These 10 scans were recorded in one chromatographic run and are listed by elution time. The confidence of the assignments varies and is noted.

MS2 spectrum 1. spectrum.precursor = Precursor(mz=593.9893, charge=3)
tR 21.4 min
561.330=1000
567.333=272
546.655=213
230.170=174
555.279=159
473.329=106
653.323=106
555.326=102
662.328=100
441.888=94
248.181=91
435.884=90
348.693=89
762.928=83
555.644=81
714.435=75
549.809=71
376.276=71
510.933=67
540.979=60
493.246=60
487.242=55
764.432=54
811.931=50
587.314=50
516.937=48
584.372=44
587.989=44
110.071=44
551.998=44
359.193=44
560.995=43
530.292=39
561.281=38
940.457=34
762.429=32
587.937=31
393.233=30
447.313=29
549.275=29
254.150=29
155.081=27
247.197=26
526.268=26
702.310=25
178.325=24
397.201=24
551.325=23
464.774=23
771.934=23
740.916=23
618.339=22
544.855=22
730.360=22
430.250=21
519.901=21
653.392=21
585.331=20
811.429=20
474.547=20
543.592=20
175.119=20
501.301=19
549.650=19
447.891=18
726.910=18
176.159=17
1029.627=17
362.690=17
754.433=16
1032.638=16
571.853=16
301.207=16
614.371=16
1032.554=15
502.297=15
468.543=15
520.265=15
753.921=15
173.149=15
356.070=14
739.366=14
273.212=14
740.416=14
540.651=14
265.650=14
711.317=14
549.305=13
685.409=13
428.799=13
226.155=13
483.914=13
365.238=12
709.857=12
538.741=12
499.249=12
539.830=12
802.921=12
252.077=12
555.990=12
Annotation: 376.276: y1 +K[TMT6plex], 447.313: y2 +A, 584.372: y3 +H, 301.207: b1 +[TMT6plex]-A, 430.250: b2 +E, 614.371: b4 +IA, 685.409: b5 +A, 464.774: b7++ +SR, 653.392: y4-H3PO4, 754.433: b6-H2O, 549.809: b9-H3PO4++, 618.339: b10-H3PO4++, 273.212: a1, 561.330: parent-H3PO4+++, 587.989: parent-H2O+++, 110.071: immonium H, 230.170: intact tag
Candidate sequences:
1. [TMT6plex]-AEIAASRTS[Phospho]HAK[TMT6plex], probability 60%
2. [TMT6plex]-AEIAASRT[Phospho]SHAK[TMT6plex], probability 20%
3. [TMT6plex]-AEIAAS[Phospho]RTSHAK[TMT6plex], probability 20%
Same sequence; the site is what is uncertain.
Observed mass: 1778.946 Da

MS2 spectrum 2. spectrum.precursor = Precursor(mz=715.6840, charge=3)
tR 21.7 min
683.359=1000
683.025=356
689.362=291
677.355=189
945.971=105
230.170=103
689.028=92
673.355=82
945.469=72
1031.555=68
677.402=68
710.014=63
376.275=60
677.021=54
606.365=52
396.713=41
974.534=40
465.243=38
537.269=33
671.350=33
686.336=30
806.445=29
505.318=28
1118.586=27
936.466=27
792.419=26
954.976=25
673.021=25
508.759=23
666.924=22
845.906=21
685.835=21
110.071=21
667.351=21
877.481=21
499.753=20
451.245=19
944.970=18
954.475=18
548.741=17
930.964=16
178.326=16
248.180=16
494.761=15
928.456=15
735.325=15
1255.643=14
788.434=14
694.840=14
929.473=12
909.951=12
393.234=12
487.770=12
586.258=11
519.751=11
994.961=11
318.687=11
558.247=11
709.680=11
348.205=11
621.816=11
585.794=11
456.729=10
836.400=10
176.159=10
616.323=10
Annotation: 376.275: y1 +K[TMT6plex], 505.318: y2 +E, 606.365: y3 +T, 677.402: y4 +A, 806.445: y5 +E, 877.481: y6 +A, 974.534: y7 +P, 487.770: y7++, 1031.555: y8 +G, 1118.586: y9 +S, 1255.643: y10 +H, 393.234: b1 +[TMT6plex]-Y, 318.687: b3++ +SR, 586.258: b8++, 788.434: y5-H2O, 792.419: b5-H3PO4, 396.713: b5-H3PO4++, 929.473: b6-H3PO4, 465.243: b6-H3PO4++, 508.759: b7-H3PO4++, 548.741: b7-H2O++, 537.269: b8-H3PO4++, 585.794: b9-H3PO4++, 685.835: b11-H3PO4++, 836.400: b14-H3PO4++, 683.025: parent-H3PO4+++, 709.680: parent-H2O+++, 710.014: parent-NH3+++, 110.071: immonium H, 230.170: intact tag, 686.336: b11-H3PO4++ isotope
Candidate sequences:
1. [TMT6plex]-YSRSS[Phospho]HSGPAEATEK[TMT6plex], probability 50%
2. [TMT6plex]-YSRS[Phospho]SHSGPAEATEK[TMT6plex], probability 40%
3. [TMT6plex]-YS[Phospho]RSSHSGPAEATEK[TMT6plex], probability 10%
Same sequence; the site is what is uncertain.
Observed mass: 2144.030 Da

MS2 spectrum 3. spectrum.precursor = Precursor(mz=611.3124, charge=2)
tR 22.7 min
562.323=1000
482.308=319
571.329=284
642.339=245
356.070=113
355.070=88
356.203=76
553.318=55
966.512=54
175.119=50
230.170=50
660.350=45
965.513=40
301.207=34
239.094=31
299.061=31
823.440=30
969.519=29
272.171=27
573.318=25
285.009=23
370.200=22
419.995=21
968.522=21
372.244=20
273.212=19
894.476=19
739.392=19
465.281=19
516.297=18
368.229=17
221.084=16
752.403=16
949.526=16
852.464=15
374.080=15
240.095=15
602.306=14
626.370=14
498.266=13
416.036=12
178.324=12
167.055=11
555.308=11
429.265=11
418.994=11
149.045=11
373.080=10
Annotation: 175.119: y1 +R, 482.308: y4 +PPL, 301.207: b1 +[TMT6plex]-A, 372.244: b2 +A, 429.265: b3 +G, 516.297: b4 +S, 573.318: b5 +G, 368.229: y3-NH3, 465.281: y4-NH3, 752.403: y8-H3PO4, 823.440: y9-H3PO4, 555.308: b5-H2O, 642.339: b6-H3PO4, 739.392: b7-H3PO4, 949.526: b9-H3PO4, 273.212: a1, 562.323: parent-H3PO4++, 602.306: parent-H2O++, 230.170: intact tag
Candidate sequences:
1. [TMT6plex]-AAGSGS[Phospho]PPLR, probability 99%
Modified residues: a TMT 6/10/11-plex tag on the N-terminus and phosphorylation on S6
Monoisotopic mass: 1220.6117 Da
Bond coverage: 7 of 9
Observed mass: 1220.610 Da

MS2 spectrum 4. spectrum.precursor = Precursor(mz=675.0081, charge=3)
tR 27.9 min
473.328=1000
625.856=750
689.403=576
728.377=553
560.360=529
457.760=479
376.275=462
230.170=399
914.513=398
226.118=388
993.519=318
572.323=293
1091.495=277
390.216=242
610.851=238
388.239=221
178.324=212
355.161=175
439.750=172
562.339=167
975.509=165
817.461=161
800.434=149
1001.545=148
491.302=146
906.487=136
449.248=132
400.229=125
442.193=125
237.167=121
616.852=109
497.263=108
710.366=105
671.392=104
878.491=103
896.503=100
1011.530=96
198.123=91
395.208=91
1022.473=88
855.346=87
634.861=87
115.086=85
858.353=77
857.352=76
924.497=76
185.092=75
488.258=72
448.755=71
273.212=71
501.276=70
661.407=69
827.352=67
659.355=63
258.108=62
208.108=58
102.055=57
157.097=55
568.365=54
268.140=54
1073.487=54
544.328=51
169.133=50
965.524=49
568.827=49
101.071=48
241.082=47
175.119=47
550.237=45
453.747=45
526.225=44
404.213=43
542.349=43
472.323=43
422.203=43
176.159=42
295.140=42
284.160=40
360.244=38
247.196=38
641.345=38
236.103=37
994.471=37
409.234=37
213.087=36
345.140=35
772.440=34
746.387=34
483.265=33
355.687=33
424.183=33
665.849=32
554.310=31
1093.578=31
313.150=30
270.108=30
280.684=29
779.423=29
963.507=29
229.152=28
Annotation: 376.275: y1 +K[TMT6plex], 473.328: y2 +P, 237.167: y2++, 560.360: y3 +S, 280.684: y3++, 689.403: y4 +E, 817.461: y5 +Q, 409.234: y5++, 914.513: y6 +P, 457.760: y6++, 1001.545: y7 +S, 501.276: y7++, 388.239: b2 +[TMT6plex]-GT, 572.323: b4 +PS, 659.355: b5 +S, 1022.473: b8 +S[Phospho]PV, 542.349: y3-H2O, 671.392: y4-H2O, 800.434: y5-NH3, 400.229: y5-H2O++, 896.503: y6-H2O, 448.755: y6-H2O++, 449.248: y6-NH3++, 554.310: b4-H2O, 641.345: b5-H2O, 728.377: b6-H3PO4, 924.497: b8-H3PO4, 1011.530: b9-H3PO4, 1091.495: b9-H2O, 360.244: a2, 544.328: a4, 157.097: internal PS-CO, 185.092: internal PS, 198.123: internal PQ-CO, 226.118: internal PQ, 258.108: internal QE, 284.160: internal PVS, 295.140: internal SPQ-H2O, 313.150: internal SPQ, 345.140: internal QES, 355.161: internal PQE, 442.193: internal SPQE, 101.071: immonium Q, 102.055: immonium E, 230.170: intact tag
Candidate sequences:
1. [TMT6plex]-GTPSSS[Phospho]PVSPQESPK[TMT6plex], probability 98%
Modified residues: a TMT 6/10/11-plex tag on the N-terminus, phosphorylation on S6 and a TMT 6/10/11-plex tag on K15
Monoisotopic mass: 2022.0076 Da
Bond coverage: 10 of 14
Observed mass: 2022.002 Da

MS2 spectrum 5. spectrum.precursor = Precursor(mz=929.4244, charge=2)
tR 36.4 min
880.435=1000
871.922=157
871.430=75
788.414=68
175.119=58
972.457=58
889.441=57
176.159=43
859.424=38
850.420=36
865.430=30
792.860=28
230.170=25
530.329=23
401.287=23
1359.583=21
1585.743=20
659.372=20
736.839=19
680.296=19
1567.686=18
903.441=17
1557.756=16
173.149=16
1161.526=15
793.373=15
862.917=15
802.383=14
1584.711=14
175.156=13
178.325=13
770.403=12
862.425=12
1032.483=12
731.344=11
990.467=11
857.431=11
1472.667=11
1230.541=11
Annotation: 175.119: y1 +R, 401.287: y3 +LL, 530.329: y4 +E, 659.372: y5 +E, 788.414: y6 +E, 903.441: y7 +D, 1032.483: y8 +E, 1161.526: y9 +E, 731.344: y12++ +SGR, 770.403: y6-H2O, 680.296: b4-NH3, 857.431: b6-H3PO4, 972.457: b7-H3PO4, 1230.541: b9-H3PO4, 1359.583: b10-H3PO4, 1472.667: b11-H3PO4, 736.839: b11-H3PO4++, 1585.743: b12-H3PO4, 793.373: b12-H3PO4++, 880.435: parent-H3PO4++, 230.170: intact tag
Candidate sequences:
1. [TMT6plex]-S[Phospho]SGREEDEEELLR, probability 90%
2. [TMT6plex]-SS[Phospho]GREEDEEELLR, probability 10%
Same sequence; the site is what is uncertain.
Modified residues: a TMT 6/10/11-plex tag on the N-terminus and phosphorylation on S1
Monoisotopic mass: 1856.8356 Da
Bond coverage: 9 of 12
Observed mass: 1856.834 Da

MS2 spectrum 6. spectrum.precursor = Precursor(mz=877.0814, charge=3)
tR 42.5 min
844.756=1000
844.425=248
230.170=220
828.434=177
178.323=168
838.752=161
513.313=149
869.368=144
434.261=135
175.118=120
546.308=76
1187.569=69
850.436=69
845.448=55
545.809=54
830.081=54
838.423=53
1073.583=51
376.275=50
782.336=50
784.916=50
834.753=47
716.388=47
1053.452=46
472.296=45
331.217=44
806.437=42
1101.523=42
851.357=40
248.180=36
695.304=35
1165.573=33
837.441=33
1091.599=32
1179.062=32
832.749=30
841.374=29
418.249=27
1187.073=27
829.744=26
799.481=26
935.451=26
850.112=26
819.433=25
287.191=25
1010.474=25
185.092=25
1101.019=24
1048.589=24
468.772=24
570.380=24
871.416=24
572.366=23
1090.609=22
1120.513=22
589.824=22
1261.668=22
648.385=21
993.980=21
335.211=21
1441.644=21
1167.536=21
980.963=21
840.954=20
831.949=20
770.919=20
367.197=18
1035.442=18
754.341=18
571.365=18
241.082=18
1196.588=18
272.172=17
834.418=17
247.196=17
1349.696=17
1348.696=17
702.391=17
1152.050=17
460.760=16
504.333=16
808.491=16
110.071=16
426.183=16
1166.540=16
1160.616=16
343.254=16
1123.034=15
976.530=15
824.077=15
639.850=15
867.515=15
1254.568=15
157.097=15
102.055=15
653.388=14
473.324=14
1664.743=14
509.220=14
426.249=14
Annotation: 175.118: y1 +R, 513.313: y4 +PQI, 335.211: y5++ +R, 867.515: y7 +PT, 434.261: y7++, 331.217: b1 +[TMT6plex]-T, 418.249: b2 +S, 546.308: b3 +Q, 695.304: b4 +C[Methylthio], 782.336: b5 +S, 869.368: b6 +S, 1053.452: b8 +PS, 1166.540: b9 +L, 1441.644: b12 +STS, 468.772: y8-H3PO4++, 1090.609: y10-H3PO4, 545.809: y10-H3PO4++, 639.850: y12-H3PO4++, 831.949: y16-H3PO4++, 1101.019: y21-H3PO4++, 851.357: b6-H2O, 1035.442: b8-H2O, 1664.743: b15-H3PO4, 754.341: a5, 841.374: a6, 844.425: parent-H3PO4+++, 230.170: intact tag, 1101.523: y21-H3PO4++ isotope, 1167.536: b9 isotope
Candidate sequences:
1. [TMT6plex]-TSQC[Methylthio]SSPSLSTSPGS[Phospho]PTRPQIR, probability 98%
Modified residues: a TMT 6/10/11-plex tag on the N-terminus, methylthio (MMTS) blocking on C4 and phosphorylation on S15
Monoisotopic mass: 2628.2240 Da
Bond coverage: 13 of 21
Observed mass: 2628.222 Da

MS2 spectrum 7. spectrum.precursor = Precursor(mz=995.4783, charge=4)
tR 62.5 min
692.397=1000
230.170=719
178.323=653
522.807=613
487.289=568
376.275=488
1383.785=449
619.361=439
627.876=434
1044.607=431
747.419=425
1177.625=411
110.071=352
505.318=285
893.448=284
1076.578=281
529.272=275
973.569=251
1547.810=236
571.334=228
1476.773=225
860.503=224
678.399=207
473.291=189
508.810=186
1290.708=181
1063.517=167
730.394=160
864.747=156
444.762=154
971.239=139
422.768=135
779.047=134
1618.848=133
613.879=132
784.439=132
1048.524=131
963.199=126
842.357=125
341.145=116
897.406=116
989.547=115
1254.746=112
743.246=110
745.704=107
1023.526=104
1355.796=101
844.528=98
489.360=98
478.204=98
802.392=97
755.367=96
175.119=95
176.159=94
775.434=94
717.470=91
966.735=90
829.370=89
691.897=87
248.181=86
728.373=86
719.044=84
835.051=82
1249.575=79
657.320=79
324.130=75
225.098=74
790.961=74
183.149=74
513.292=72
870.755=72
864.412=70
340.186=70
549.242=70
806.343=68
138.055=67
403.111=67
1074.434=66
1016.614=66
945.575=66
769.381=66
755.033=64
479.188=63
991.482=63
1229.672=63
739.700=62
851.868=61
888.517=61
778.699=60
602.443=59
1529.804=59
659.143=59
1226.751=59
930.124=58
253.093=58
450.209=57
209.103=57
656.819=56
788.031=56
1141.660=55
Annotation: 376.275: y1 +K[TMT6plex], 505.318: y2 +E, 619.361: y3 +N, 747.419: y4 +Q, 860.503: y5 +I, 989.547: y6 +E, 1076.578: y7 +S, 1177.625: y8 +T, 1290.708: y9 +I, 1476.773: y11 +GE, 1547.810: y12 +A, 1618.848: y13 +A, 1048.524: y18++, 844.528: b3 +[TMT6plex]-QK[TMT6plex]E, 422.768: b3++, 973.569: b4 +E, 487.289: b4++, 1044.607: b5 +A, 522.807: b5++, 1141.660: b6 +P, 571.334: b6++, 1254.746: b7 +L, 627.876: b7++, 1383.785: b8 +E, 692.397: b8++, 784.439: b10++ +PS, 835.051: b19+++, 730.394: y4-NH3, 1529.804: y12-H2O, 991.482: y17-NH3++, 1249.575: y22-H3PO4++, 775.434: b10-H2O++, 893.448: b12-H3PO4++, 1063.517: b16-H3PO4++, 945.575: a4, 1016.614: a5, 1226.751: a7, 1355.796: a8, 209.103: internal HA, 225.098: internal DH-CO, 253.093: internal DH, 324.130: internal ADH, 340.186: internal PLE, 341.145: internal PGAD, 478.204: internal PGADH, 549.242: internal PGADHA, 110.071: immonium H, 230.170: intact tag
Candidate sequences:
1. [TMT6plex]-QK[TMT6plex]EEAPLEPSC[Methylthio]S[Phospho]PGADHAAGEITSEIQNEK[TMT6plex], probability 85%
2. [TMT6plex]-QK[TMT6plex]EEAPLEPS[Phospho]C[Methylthio]SPGADHAAGEITSEIQNEK[TMT6plex], probability 10%
Same sequence; the site is what is uncertain.
Modified residues: a TMT 6/10/11-plex tag on the N-terminus, a TMT 6/10/11-plex tag on K2, methylthio (MMTS) blocking on C11, phosphorylation on S12 and a TMT 6/10/11-plex tag on K30
Monoisotopic mass: 3977.8996 Da
Bond coverage: 20 of 29
Observed mass: 3977.884 Da

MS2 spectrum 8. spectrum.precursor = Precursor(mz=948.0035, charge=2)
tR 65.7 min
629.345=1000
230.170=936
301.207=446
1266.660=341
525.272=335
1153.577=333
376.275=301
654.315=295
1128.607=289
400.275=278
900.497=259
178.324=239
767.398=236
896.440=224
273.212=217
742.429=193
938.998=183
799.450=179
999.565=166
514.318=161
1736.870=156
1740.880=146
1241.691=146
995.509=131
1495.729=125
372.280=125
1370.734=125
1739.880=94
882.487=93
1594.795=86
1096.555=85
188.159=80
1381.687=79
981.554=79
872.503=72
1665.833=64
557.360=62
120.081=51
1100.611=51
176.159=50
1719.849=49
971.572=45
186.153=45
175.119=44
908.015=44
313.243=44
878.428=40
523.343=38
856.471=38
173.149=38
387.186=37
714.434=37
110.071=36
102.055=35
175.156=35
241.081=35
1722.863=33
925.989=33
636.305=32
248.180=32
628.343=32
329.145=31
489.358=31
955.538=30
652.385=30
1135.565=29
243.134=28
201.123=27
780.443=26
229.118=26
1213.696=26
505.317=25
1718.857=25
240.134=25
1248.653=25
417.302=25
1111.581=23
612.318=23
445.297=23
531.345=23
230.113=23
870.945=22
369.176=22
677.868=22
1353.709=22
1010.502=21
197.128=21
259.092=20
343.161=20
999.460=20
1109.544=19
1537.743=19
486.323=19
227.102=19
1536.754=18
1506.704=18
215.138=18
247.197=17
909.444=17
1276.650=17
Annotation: 376.275: y1 +K[TMT6plex], 525.272: y2 +C[Methylthio], 654.315: y3 +E, 767.398: y4 +I, 896.440: y5 +E, 995.509: y6 +V, 1096.555: y7 +T, 1153.577: y8 +G, 1266.660: y9 +L, 1381.687: y10 +D, 1495.729: y11 +N, 1594.795: y12 +V, 301.207: b1 +[TMT6plex]-A, 400.275: b2 +V, 514.318: b3 +N, 629.345: b4 +D, 742.429: b5 +L, 799.450: b6 +G, 900.497: b7 +T, 999.565: b8 +V, 1128.607: b9 +E, 1241.691: b10 +I, 1370.734: b11 +E, 636.305: y3-H2O, 878.428: y5-H2O, 1135.565: y8-H2O, 1248.653: y9-H2O, 612.318: b4-NH3, 882.487: b7-H2O, 981.554: b8-H2O, 1111.581: b9-NH3, 1353.709: b11-NH3, 273.212: a1, 372.280: a2, 486.323: a3, 714.434: a5, 872.503: a7, 971.572: a8, 1100.611: a9, 1213.696: a10, 938.998: parent-H2O++, 201.123: internal TV, 215.138: internal EI-CO, 229.118: internal DL, 243.134: internal EI, 329.145: internal VND, 343.161: internal NDL, 387.186: internal DLGT, 102.055: immonium E, 230.170: intact tag
Candidate sequences:
1. [TMT6plex]-AVNDLGTVEIEC[Methylthio]K[TMT6plex], probability 99%
Modified residues: a TMT 6/10/11-plex tag on the N-terminus, methylthio (MMTS) blocking on C12 and a TMT 6/10/11-plex tag on K13
Monoisotopic mass: 1893.9946 Da
Bond coverage: 12 of 12
Observed mass: 1893.992 Da

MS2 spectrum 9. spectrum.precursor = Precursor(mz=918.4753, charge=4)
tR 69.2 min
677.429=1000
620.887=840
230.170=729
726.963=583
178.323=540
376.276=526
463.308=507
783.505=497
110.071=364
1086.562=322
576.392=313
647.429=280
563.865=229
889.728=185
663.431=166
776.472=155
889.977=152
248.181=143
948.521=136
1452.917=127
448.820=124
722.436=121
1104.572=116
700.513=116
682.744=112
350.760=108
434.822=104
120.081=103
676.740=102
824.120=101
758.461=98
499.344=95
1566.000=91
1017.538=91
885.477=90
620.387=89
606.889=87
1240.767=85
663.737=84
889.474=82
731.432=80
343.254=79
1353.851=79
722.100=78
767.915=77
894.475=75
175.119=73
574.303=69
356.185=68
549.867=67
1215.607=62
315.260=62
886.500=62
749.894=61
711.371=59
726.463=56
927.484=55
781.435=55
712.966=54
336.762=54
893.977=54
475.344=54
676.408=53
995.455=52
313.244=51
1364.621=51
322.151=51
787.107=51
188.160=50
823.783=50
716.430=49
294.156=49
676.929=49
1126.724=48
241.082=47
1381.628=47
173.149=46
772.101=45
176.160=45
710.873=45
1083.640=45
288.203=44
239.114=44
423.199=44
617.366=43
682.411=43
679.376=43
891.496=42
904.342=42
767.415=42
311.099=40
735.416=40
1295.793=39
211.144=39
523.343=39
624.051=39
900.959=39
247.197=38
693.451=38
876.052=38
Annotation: 376.276: y1 +K[TMT6plex], 463.308: y2 +S, 576.392: y3 +L, 647.429: y4 +A, 776.472: y5 +E, 891.496: y6 +D, 948.521: y7 +G, 343.254: b1 +[TMT6plex]-I, 700.513: b2 +K[TMT6plex], 350.760: b2++, 448.820: b4++ +PV, 499.344: b5++ +T, 1126.724: b6 +E, 563.865: b6++, 1240.767: b7 +N, 620.887: b7++, 1353.851: b8 +L, 677.429: b8++, 1452.917: b9 +V, 726.963: b9++, 1566.000: b10 +L, 783.505: b10++, 682.411: b15+++, 731.432: b16+++ +F, 823.783: b18+++ +C[Methylthio]Q, 758.461: y5-H2O, 1017.538: y8-H3PO4, 1104.572: y9-H3PO4, 1381.628: y11-H3PO4, 315.260: a1, 893.977: parent-H3PO4++++, 211.144: internal LP, 239.114: internal HT, 322.151: internal PSH, 423.199: internal PSHT, 110.071: immonium H, 120.081: immonium F, 230.170: intact tag, 824.120: b18+++ isotope
Candidate sequences:
1. [TMT6plex]-IK[TMT6plex]PVTENLVLPSHTGFC[Methylthio]QSS[Phospho]GDEALSK[TMT6plex], probability 75%
2. [TMT6plex]-IK[TMT6plex]PVTENLVLPSHTGFC[Methylthio]QS[Phospho]SGDEALSK[TMT6plex], probability 20%
Same sequence; the site is what is uncertain.
Observed mass: 3669.872 Da

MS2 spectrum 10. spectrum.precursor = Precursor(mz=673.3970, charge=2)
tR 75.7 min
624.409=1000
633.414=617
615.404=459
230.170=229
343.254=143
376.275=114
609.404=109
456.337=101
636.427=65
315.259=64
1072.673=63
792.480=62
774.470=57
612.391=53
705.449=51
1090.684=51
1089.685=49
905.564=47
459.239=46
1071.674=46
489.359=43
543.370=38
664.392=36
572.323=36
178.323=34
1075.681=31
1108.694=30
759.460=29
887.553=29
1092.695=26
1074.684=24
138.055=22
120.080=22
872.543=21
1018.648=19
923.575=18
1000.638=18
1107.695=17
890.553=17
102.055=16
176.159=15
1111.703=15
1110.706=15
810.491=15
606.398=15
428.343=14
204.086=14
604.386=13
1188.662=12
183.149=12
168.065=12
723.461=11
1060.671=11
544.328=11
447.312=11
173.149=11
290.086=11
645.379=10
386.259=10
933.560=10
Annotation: 376.275: y1 +K[TMT6plex], 489.359: y2 +L, 636.427: y3 +F, 343.254: b1 +[TMT6plex]-L, 456.337: b2 +L, 543.370: b3 +S, 705.449: y4-H3PO4, 792.480: y5-H3PO4, 905.564: y6-H3PO4, 612.391: b4-H3PO4, 759.460: b5-H3PO4, 872.543: b6-H3PO4, 315.259: a1, 428.343: a2, 624.409: parent-H3PO4++, 664.392: parent-H2O++, 120.080: immonium F, 230.170: intact tag
Candidate sequences:
1. [TMT6plex]-LLSS[Phospho]FLK[TMT6plex], probability 90%
2. [TMT6plex]-LLS[Phospho]SFLK[TMT6plex], probability 5%
Same sequence; the site is what is uncertain.
Modified residues: a TMT 6/10/11-plex tag on the N-terminus, phosphorylation on S4 and a TMT 6/10/11-plex tag on K7
Monoisotopic mass: 1344.7824 Da
Bond coverage: 6 of 6
Observed mass: 1344.779 Da

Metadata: This one is from Mus musculus. Recorded for this sample: strain: C57BL/6J; material: quadriceps muscle; extract: TiO2 phosphopeptide enrichment (acetyl-lysine flow-through); sex: female; mixed groups: young, aged, aged + Corylin, pooled reference. Enzyme: trypsin. Instrument: Orbitrap Fusion Lumos.